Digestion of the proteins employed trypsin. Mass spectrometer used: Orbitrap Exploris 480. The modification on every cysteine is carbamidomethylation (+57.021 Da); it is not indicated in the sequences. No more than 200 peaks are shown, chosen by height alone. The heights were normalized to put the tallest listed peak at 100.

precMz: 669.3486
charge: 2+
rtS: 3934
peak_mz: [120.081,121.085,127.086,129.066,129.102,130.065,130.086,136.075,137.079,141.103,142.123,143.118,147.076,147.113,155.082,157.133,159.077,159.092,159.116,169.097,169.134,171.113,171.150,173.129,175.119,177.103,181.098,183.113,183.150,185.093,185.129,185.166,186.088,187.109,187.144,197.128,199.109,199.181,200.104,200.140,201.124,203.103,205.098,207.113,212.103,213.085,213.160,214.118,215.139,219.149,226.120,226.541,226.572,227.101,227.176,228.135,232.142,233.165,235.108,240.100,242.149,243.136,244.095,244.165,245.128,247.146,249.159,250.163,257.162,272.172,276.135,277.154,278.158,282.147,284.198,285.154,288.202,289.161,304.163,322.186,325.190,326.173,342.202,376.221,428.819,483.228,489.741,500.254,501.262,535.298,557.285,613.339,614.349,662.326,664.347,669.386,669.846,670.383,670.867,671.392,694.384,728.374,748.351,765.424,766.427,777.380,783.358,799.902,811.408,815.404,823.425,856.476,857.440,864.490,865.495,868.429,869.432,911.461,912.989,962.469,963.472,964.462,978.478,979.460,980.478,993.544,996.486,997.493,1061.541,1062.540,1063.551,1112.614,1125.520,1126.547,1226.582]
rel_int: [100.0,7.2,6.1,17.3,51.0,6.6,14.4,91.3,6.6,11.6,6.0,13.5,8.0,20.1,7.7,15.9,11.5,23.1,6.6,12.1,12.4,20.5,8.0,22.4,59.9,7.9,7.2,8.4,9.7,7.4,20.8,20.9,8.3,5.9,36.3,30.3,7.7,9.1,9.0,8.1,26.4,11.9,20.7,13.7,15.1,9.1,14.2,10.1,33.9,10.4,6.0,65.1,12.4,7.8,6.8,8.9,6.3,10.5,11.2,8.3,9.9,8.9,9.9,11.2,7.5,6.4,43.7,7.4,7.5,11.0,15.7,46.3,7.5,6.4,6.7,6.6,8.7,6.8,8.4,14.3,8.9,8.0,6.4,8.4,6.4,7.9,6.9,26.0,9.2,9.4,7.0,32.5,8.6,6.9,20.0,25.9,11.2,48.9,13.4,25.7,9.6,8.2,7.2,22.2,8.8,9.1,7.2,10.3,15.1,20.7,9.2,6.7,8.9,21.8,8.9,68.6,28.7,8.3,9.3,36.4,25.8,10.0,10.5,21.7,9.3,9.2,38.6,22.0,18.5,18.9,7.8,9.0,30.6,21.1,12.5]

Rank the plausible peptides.
- YLVFSDIPNNR (99%)

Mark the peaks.
175.119 [y1 +R]; 289.161 [y2 +N]; 500.254 [y4 +PN]; 613.339 [y5 +I]; 728.374 [y6 +D]; 815.404 [y7 +S]; 962.469 [y8 +F]; 1061.541 [y9 +V]; 277.154 [b2 +YL]; 376.221 [b3 +V]; 483.228 [y4-17]; 249.159 [a2]; 325.190 [int. IPN]; 326.173 [int. DIP]; 120.081 [imm. F]; 136.075 [imm. Y]; 121.085 [imm. F+i]; 137.079 [imm. Y+i]; 250.163 [a2+i]; 278.158 [b2+i]; 501.262 [y4+i]; 963.472 [y8+i]; 1062.540 [y9+i]; 1063.551 [y9+2i]

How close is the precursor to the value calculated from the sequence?
The m/z calculates to 669.3461, so the error is +3.8 ppm.